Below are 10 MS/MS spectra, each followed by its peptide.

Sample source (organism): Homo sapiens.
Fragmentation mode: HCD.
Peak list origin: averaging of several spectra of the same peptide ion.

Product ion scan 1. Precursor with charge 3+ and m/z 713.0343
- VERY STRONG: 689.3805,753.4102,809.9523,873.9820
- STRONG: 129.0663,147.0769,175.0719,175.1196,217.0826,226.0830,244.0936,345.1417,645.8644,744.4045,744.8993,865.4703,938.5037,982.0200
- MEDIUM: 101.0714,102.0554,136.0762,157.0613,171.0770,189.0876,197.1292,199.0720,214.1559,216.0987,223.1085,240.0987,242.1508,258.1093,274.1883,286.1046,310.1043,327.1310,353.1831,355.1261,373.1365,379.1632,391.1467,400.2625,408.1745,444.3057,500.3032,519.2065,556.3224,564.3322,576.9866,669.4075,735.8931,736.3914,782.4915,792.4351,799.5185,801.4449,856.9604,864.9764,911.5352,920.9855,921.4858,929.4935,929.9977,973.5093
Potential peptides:
1. SSSEQLQSYQAEIIELRR (0.99)
Mods: none
Bond coverage: 12 of 17
Interpreted peaks:
* 809.95 = y(13)++
* 753.41 = y(12)++
* 689.38 = y(11)++
* 873.98 = y(14)++
* 744.90 = y(12)-NH3++
* 865.47 = y(14)-NH3++
* 175.12 = y(1)
* 645.86 = y(10)++
* 147.08 = a(2)
* 244.09 = b(3)-H2O
* 217.08 = int. SE
* 938.50 = y(15)++
* 345.14 = int. SEQ
* 744.40 = y(12)-H2O++
* 175.07 = b(2)
* 199.07 = int. SE-H2O
* 373.14 = b(4)-H2O
* 189.09 = int. SE-CO
* 444.31 = y(3)
* 157.06 = b(2)-H2O
* 101.07 = immonium Q
* 327.13 = int. SEQ-H2O
* 564.33 = y(9)++
* 242.15 = int. QL
* 240.10 = int. EQ-H2O
* 258.11 = int. EQ
* 216.10 = int. QS
* 669.41 = y(5)-NH3
* 556.32 = y(4)-NH3
* 930.00 = y(15)-NH3++
* 102.06 = immonium E
* 864.98 = y(14)-H2O++
* 782.49 = y(6)-NH3
* 136.08 = immonium Y
* 799.52 = y(6)
* 391.15 = b(4)
* 214.16 = int. QL-CO
* 911.54 = y(7)-NH3
* 500.30 = y(8)++
* 929.49 = y(15)-H2O++
* 519.21 = b(5)
* 400.26 = y(6)++
* 379.16 = int. QSY
* 801.44 = y(13)-NH3++

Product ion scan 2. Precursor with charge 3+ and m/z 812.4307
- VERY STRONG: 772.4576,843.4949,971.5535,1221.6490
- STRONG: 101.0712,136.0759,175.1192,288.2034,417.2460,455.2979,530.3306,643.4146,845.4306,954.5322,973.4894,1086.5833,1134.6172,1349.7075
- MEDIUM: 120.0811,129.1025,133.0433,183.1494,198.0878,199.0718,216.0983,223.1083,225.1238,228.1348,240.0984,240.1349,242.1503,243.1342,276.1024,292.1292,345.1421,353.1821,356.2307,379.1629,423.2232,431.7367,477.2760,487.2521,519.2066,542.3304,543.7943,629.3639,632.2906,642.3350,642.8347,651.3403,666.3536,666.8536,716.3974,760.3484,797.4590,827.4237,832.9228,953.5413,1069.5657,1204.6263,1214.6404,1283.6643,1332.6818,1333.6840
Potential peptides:
1. KQVVSSSEQLQSYQAEIIELR (0.99)
Mods: none
Bond coverage: 18 of 20
Interpreted peaks:
* 843.49 = y(7)
* 971.55 = y(8)
* 1221.65 = y(10)
* 772.46 = y(6)
* 973.49 = b(9)
* 530.33 = y(4)
* 643.41 = y(5)
* 288.20 = y(2)
* 1134.62 = y(9)
* 455.30 = b(4)
* 136.08 = immonium Y
* 417.25 = y(3)
* 1086.58 = b(10)
* 1349.71 = y(11)
* 101.07 = immonium Q
* 845.43 = b(8)
* 175.12 = y(1)
* 954.53 = y(8)-NH3
* 242.15 = int. QL
* 356.23 = b(3)
* 228.13 = int. QV
* 716.40 = b(7)
* 1214.64 = b(11)
* 542.33 = b(5)
* 477.28 = y(8)-H2O++
* 487.25 = b(9)++
* 292.13 = int. YQ
* 629.36 = b(6)
* 1204.63 = y(10)-NH3
* 379.16 = int. QSY
* 240.13 = b(2)-NH3
* 216.10 = int. QS
* 1333.68 = y(11)-NH3 isotope
* 953.54 = y(8)-H2O
* 198.09 = int. QS-H2O
* 642.83 = b(12)-H2O++ isotope
* 666.85 = y(11)-H2O++ isotope
* 1332.68 = y(11)-NH3
* 243.13 = int. EI
* 666.35 = y(11)-H2O++
* 651.34 = b(12)++
* 543.79 = b(10)++
* 1283.66 = b(12)-H2O
* 827.42 = b(8)-H2O
* 642.34 = b(12)-H2O++
* 120.08 = b(2)-H2O++
* 345.14 = int. SEQ
* 423.22 = b(8)++
* 225.12 = int. EI-H2O

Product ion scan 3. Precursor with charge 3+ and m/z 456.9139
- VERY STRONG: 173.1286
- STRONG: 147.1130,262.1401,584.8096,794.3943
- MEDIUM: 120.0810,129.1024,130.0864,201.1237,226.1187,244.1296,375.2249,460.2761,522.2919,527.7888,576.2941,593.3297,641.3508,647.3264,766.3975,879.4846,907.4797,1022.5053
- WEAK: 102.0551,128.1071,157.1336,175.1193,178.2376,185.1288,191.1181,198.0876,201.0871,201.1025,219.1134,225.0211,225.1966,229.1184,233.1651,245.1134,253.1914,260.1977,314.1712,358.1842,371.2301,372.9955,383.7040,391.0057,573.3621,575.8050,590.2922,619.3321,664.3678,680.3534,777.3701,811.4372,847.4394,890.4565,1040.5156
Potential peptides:
1. SLNSRFAAFIDK (0.99)
Mods: none
Bond coverage: 10 of 11
Interpreted peaks:
* 173.13 = a(2)
* 584.81 = y(10)++
* 262.14 = y(2)
* 147.11 = y(1)
* 129.10 = y(1)-H2O
* 120.08 = immonium F
* 201.12 = b(2)
* 130.09 = y(1)-NH3
* 527.79 = y(9)++
* 375.22 = y(3)
* 593.33 = y(5)
* 522.29 = y(4)
* 641.35 = y(11)++
* 244.13 = y(2)-H2O
* 358.18 = int. NSR
* 191.12 = int. FA-CO
* 811.44 = y(7)
* 245.11 = y(2)-NH3
* 575.81 = y(10)-H2O++
* 229.12 = int. ID
* 219.11 = int. FA
* 664.37 = y(6)
* 847.44 = b(8)

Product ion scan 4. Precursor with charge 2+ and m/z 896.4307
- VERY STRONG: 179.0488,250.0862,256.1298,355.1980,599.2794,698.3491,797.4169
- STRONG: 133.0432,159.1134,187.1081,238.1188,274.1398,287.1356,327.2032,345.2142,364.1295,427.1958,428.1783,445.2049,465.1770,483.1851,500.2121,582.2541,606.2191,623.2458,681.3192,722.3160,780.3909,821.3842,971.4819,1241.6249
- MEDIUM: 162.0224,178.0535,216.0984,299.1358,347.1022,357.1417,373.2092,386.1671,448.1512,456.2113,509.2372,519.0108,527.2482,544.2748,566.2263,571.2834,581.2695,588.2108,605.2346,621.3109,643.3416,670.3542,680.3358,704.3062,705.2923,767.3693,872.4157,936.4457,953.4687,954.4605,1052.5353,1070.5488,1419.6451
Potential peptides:
1. VSSVPSNSNVVVGTTNAC(cam) (0.99)
Mods: carbamidomethylation on C18
Bond coverage: 12 of 17
Interpreted peaks:
* 256.13 = b(3)-H2O
* 179.05 = y(1)
* 599.28 = int. PSNSNV
* 250.09 = y(2)
* 355.20 = b(4)-H2O
* 722.32 = y(7)
* 364.13 = y(3)
* 345.21 = a(4)
* 623.25 = y(6)
* 500.21 = int. PSNSN
* 606.22 = y(6)-NH3
* 465.18 = y(4)
* 159.11 = a(2)
* 971.48 = b(10)
* 187.11 = b(2)
* 274.14 = b(3)
* 133.04 = immonium C(cam)
* 821.38 = y(8)
* 287.14 = int. TNA
* 448.15 = y(4)-NH3
* 953.47 = b(10)-H2O
* 705.29 = y(7)-NH3
* 373.21 = b(4)
* 872.42 = b(9)
* 216.10 = int. TN
* 704.31 = y(7)-H2O
* 347.10 = y(3)-NH3
* 1070.55 = b(11)
* 605.23 = y(6)-H2O
* 299.14 = int. PSN
* 1052.54 = b(11)-H2O
* 954.46 = b(10)-NH3
* 566.23 = y(5)
* 1419.65 = y(14)
* 386.17 = int. PSNS

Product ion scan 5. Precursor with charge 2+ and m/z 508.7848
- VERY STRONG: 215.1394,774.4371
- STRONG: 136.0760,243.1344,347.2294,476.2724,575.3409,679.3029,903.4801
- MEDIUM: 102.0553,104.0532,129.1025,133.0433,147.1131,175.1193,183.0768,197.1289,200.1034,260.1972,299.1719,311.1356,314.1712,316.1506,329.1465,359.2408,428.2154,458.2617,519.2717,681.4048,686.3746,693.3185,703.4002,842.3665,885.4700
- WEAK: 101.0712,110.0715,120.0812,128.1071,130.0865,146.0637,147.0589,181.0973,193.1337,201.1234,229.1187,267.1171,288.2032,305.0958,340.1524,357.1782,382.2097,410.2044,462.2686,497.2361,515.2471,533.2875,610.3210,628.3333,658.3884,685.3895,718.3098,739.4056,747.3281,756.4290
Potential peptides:
1. LEAQVESLK (0.99)
Mods: none
Bond coverage: 8 of 8
Interpreted peaks:
* 774.44 = y(7)
* 215.14 = a(2)
* 243.13 = b(2)
* 903.48 = y(8)
* 575.34 = y(5)
* 347.23 = y(3)
* 476.27 = y(4)
* 703.40 = y(6)
* 200.10 = int. AQ
* 147.11 = y(1)
* 686.37 = y(6)-NH3
* 885.47 = y(8)-H2O
* 311.14 = int. EAQ-H2O
* 102.06 = immonium E
* 458.26 = y(4)-H2O
* 299.17 = int. AQV
* 260.20 = y(2)
* 314.17 = b(3)
* 129.10 = y(1)-H2O
* 316.15 = int. VES
* 428.22 = int. EAQV
* 329.15 = int. EAQ
* 229.12 = int. VE
* 685.39 = y(6)-H2O
* 130.09 = y(1)-NH3
* 101.07 = immonium Q
* 756.43 = y(7)-H2O
* 201.12 = int. SL
* 357.18 = int. QVE

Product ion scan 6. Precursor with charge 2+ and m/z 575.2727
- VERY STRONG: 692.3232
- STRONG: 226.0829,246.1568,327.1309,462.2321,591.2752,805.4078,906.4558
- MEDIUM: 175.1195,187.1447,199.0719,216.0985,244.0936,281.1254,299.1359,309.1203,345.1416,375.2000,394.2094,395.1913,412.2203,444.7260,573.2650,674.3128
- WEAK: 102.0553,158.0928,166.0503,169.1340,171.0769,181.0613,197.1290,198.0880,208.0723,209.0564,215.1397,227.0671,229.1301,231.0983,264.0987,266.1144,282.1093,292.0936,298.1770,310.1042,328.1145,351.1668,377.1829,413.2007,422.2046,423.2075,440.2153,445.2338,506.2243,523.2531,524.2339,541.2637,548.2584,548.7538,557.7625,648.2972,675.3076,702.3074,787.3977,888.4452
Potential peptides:
1. ENTLTESEAR (0.99)
Mods: none
Bond coverage: 8 of 9
Interpreted peaks:
* 692.32 = y(6)
* 591.28 = y(5)
* 462.23 = y(4)
* 327.13 = b(3)-H2O
* 805.41 = y(7)
* 906.46 = y(8)
* 246.16 = y(2)
* 226.08 = b(2)-H2O
* 244.09 = b(2)
* 345.14 = b(3)
* 175.12 = y(1)
* 187.14 = int. TL-CO
* 444.73 = y(8)-H2O++
* 573.27 = y(5)-H2O
* 674.31 = y(6)-H2O
* 216.10 = a(2)
* 375.20 = y(3)
* 215.14 = int. TL
* 102.06 = a(1)
* 440.22 = b(4)-H2O
* 787.40 = y(7)-H2O
* 229.13 = y(2)-NH3
* 541.26 = b(5)-H2O
* 888.45 = y(8)-H2O
* 445.23 = int. TLTE
* 675.31 = y(6)-H2O isotope
* 328.11 = b(3)-NH3
* 227.07 = b(2)-NH3
* 231.10 = int. TE
* 158.09 = y(1)-NH3
* 197.13 = int. TL-H2O

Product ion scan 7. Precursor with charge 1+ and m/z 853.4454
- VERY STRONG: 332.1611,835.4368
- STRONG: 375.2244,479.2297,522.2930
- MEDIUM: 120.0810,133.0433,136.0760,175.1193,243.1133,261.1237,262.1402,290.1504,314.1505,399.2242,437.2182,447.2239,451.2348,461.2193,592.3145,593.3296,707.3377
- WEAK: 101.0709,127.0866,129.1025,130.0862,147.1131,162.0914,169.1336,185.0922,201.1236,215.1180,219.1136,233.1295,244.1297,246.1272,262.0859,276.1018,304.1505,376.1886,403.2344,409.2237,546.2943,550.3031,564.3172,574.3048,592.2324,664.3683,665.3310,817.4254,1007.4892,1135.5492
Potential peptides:
1. (ac)-FAAFIDK (0.99)
Mods: acetylation on the N-terminus
Bond coverage: 6 of 6
Interpreted peaks:
* 835.44 = p-H2O
* 332.16 = b(3)
* 479.23 = b(4)
* 375.22 = y(3)
* 522.29 = y(4)
* 262.14 = y(2)
* 593.33 = y(5)
* 451.23 = a(4)
* 261.12 = b(2)
* 592.31 = b(5)
* 461.22 = b(4)-H2O
* 290.15 = int. AAF
* 120.08 = immonium F
* 447.22 = int. AFID
* 707.34 = b(6)
* 376.19 = int. FID
* 147.11 = y(1)
* 129.10 = y(1)-H2O
* 219.11 = int. AF
* 233.13 = a(2)
* 664.37 = y(6)
* 564.32 = a(5)
* 574.30 = b(5)-H2O
* 403.23 = int. AAFI
* 162.09 = a(1)
* 244.13 = y(2)-H2O

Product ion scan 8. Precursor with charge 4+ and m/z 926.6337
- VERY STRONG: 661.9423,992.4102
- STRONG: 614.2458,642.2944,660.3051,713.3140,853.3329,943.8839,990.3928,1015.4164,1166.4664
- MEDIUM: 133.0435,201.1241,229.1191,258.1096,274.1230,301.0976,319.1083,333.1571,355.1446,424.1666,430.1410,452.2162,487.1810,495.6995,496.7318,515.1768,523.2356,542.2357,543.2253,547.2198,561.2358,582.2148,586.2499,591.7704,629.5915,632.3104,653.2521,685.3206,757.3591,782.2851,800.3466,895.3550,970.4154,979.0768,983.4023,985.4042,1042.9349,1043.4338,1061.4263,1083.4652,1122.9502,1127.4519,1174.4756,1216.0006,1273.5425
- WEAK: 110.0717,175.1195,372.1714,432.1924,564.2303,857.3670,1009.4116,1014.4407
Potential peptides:
1. VEGTC(cam)LPPC(cam)C(cam)VVSC(cam)TPPTC(cam)C(cam)QLHHAEASC(cam)C(cam)R (0.99)
Mods: carbamidomethylation on C5, carbamidomethylation on C9, carbamidomethylation on C10, carbamidomethylation on C14, carbamidomethylation on C19, carbamidomethylation on C20, carbamidomethylation on C29 and carbamidomethylation on C30
Bond coverage: 19 of 30
Interpreted peaks:
* 992.41 = y(16)++
* 661.94 = y(16)+++
* 660.31 = b(6)
* 1015.42 = y(25)+++
* 713.31 = int. PPC(cam)C(cam)VV
* 943.88 = y(15)++
* 1166.47 = y(19)++
* 642.29 = b(6)-H2O
* 614.25 = int. PPC(cam)C(cam)V
* 853.33 = y(7)
* 990.39 = y(8)
* 1043.43 = y(17)++ isotope
* 632.31 = a(6)
* 653.25 = y(5)
* 1042.93 = y(17)++
* 133.04 = immonium C(cam)
* 515.18 = int. PPC(cam)C(cam)
* 1127.45 = y(9)
* 1216.00 = y(20)++
* 229.12 = b(2)
* 983.40 = y(16)-H2O++
* 201.12 = a(2)
* 495.70 = y(8)++
* 355.14 = int. PPC(cam)
* 582.21 = y(4)
* 1122.95 = y(18)++
* 757.36 = b(7)
* 319.11 = int. GTC(cam)
* 629.59 = y(15)+++
* 1273.54 = b(11)
* 301.10 = int. GTC(cam)-H2O
* 895.36 = y(14)++
* 1174.48 = b(10)
* 547.22 = b(5)
* 274.12 = int. C(cam)L
* 564.23 = y(9)++
* 432.19 = int. GTC(cam)L
* 1014.44 = b(9)
* 175.12 = y(1)
* 110.07 = immonium H

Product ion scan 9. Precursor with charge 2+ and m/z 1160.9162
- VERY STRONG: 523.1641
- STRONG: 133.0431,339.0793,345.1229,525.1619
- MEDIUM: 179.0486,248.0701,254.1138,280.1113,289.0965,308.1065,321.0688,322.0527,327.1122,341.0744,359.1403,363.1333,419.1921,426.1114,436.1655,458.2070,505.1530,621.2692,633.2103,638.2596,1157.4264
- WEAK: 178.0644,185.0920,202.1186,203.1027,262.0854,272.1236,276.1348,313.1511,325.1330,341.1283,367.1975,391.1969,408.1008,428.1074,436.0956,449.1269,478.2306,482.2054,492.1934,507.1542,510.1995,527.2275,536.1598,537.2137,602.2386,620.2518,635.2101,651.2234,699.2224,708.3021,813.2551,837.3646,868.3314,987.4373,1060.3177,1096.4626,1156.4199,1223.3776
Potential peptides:
1. (ac)-TTC(cam)C(cam)QPIC(cam)VTSC(cam)C(cam)QPSC(cam)C(cam) (0.90)
Mods: acetylation on the N-terminus, carbamidomethylation on C3, carbamidomethylation on C4, carbamidomethylation on C8, carbamidomethylation on C12, carbamidomethylation on C13, carbamidomethylation on C17 and carbamidomethylation on C18
Bond coverage: 5 of 17
Interpreted peaks:
* 523.16 = y(4)
* 339.08 = y(2)
* 345.12 = int. PSC(cam)
* 133.04 = immonium C(cam)
* 327.11 = int. PSC(cam)-H2O
* 179.05 = y(1)
* 426.11 = y(3)
* 321.07 = y(2)-H2O
* 633.21 = y(5)-H2O
* 505.15 = y(4)-H2O
* 651.22 = y(5)
* 449.13 = int. C(cam)C(cam)Q
* 408.10 = y(3)-H2O
* 536.16 = int. SC(cam)C(cam)Q
* 313.15 = int. QPS

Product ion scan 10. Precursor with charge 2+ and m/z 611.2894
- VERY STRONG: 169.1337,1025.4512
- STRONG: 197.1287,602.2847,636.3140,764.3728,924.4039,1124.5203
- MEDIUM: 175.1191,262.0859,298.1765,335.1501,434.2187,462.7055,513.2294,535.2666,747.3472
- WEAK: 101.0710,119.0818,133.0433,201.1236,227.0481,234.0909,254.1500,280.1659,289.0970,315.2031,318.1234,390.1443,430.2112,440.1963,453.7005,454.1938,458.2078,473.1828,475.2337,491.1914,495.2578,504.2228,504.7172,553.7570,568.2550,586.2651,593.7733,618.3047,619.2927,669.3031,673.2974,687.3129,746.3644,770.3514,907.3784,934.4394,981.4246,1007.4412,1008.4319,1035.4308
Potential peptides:
1. PVTC(cam)QTTVC(cam)R (0.99)
Mods: carbamidomethylation on C4 and carbamidomethylation on C9
Bond coverage: 9 of 9
Interpreted peaks:
* 1025.45 = y(8)
* 169.13 = a(2)
* 197.13 = b(2)
* 924.40 = y(7)
* 764.37 = y(6)
* 636.31 = y(5)
* 602.28 = p-H2O++
* 1124.52 = y(9)
* 298.18 = b(3)
* 535.27 = y(4)
* 335.15 = y(2)
* 262.09 = int. TC(cam)
* 175.12 = y(1)
* 513.23 = y(8)++
* 434.22 = y(3)
* 747.35 = y(6)-NH3
* 462.71 = y(7)++
* 1007.44 = y(8)-H2O
* 1008.43 = y(8)-NH3
* 318.12 = y(2)-NH3
* 458.21 = b(4)
* 201.12 = int. VT
* 586.27 = b(5)
* 390.14 = int. TC(cam)Q
* 553.76 = y(9)-H2O++
* 280.17 = b(3)-H2O
* 746.36 = y(6)-H2O
* 504.22 = y(8)-H2O++
* 289.10 = int. C(cam)Q
* 234.09 = int. TC(cam)-CO
* 907.38 = y(7)-NH3
* 504.72 = y(8)-NH3++
* 440.20 = b(4)-H2O
* 430.21 = a(4)
* 454.19 = y(7)-NH3++
* 687.31 = b(6)
* 133.04 = immonium C(cam)
* 618.30 = y(5)-H2O
* 453.70 = y(7)-H2O++
* 491.19 = int. TC(cam)QT
* 770.35 = b(7)-H2O
* 669.30 = b(6)-H2O
* 568.26 = b(5)-H2O
* 619.29 = y(5)-NH3
* 101.07 = immonium Q